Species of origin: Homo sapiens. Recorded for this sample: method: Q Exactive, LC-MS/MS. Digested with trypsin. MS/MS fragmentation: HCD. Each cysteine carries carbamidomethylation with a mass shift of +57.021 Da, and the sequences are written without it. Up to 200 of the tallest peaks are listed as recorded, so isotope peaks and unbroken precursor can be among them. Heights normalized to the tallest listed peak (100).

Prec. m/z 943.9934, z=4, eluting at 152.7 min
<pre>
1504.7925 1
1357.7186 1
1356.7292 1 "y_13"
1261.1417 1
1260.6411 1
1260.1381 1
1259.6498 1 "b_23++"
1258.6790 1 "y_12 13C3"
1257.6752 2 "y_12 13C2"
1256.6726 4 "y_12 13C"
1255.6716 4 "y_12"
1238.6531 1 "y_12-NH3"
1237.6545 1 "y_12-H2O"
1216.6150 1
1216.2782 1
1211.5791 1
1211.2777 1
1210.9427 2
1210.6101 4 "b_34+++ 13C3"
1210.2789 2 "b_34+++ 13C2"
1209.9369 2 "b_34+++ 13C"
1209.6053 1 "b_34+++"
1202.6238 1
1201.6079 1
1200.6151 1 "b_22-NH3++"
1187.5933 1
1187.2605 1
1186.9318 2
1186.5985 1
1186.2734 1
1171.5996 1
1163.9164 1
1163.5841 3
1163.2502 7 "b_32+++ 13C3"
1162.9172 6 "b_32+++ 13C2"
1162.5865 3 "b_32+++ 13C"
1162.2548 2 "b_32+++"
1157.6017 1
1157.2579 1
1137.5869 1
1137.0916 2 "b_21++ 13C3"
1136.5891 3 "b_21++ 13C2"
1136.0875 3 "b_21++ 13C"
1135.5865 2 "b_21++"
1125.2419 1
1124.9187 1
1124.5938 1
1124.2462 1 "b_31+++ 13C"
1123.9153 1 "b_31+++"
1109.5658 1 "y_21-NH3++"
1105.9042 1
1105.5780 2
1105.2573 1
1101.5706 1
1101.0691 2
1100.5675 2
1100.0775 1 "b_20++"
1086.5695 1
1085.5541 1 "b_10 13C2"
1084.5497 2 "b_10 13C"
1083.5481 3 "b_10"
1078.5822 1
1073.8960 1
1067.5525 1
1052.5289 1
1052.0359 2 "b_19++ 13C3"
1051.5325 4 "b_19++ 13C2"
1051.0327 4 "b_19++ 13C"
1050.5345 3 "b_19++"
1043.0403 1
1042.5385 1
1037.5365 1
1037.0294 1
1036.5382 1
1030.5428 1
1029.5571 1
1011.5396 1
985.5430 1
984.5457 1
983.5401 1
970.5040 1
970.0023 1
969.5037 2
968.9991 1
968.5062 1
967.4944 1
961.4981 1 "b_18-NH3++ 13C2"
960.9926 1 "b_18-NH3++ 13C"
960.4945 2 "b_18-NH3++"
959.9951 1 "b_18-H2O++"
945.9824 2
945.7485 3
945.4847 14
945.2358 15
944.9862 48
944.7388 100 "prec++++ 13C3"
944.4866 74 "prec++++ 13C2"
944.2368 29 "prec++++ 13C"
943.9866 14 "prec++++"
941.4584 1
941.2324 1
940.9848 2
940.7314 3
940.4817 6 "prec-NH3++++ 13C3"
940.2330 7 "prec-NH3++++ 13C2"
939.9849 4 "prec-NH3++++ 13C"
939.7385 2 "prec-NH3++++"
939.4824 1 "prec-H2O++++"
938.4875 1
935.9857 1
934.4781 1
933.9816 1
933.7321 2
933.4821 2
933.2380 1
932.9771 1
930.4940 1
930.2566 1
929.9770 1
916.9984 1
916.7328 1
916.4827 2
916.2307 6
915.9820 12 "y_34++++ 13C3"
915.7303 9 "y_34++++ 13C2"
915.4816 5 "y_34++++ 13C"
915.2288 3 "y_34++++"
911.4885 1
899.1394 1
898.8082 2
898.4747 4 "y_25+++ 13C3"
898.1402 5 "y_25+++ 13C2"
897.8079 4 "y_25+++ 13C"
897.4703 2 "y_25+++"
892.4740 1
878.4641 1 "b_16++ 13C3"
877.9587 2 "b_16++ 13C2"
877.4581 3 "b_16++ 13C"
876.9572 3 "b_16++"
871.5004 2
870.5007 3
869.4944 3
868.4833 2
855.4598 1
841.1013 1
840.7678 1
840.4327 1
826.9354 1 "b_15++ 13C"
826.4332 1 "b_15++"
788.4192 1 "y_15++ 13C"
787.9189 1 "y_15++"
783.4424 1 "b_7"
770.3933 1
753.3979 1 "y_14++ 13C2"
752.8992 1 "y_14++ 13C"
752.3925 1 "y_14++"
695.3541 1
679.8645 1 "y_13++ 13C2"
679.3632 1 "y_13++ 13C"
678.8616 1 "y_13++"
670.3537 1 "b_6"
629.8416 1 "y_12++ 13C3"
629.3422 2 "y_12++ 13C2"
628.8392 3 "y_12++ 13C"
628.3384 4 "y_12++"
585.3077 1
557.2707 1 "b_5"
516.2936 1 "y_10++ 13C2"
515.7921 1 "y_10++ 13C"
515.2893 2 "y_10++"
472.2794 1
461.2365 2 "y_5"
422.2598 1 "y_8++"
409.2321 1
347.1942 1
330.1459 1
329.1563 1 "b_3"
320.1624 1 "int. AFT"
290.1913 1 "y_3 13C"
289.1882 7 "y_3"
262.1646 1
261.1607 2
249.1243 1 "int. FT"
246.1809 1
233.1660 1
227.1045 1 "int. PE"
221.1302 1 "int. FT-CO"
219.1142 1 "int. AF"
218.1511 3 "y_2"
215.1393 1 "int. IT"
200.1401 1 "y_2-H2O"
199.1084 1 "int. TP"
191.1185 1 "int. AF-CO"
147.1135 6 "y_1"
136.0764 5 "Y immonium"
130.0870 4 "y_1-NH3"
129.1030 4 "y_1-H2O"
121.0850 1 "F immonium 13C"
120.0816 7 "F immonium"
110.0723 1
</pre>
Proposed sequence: N[Deamidated]GRVEIIANDQGNRITPSYVAFTPEGERLIGDAAK (prob. 99%)
Mods: deamidation on N1; Chemical formula: C163H262N48O55; Error: +7.0 ppm; Backbone bonds with an ion: 20 of 34; From protein: Endoplasmic reticulum chaperone BiP (HSPA5, P11021); Position in protein: 47-81; Neutral mass: 3771.944 Da; Order not fixed by the main ion series: G2-R3, V4-E5, A8-D10, Q11-I15, P17-Y19, P24-E25, G26-E27, R28-I30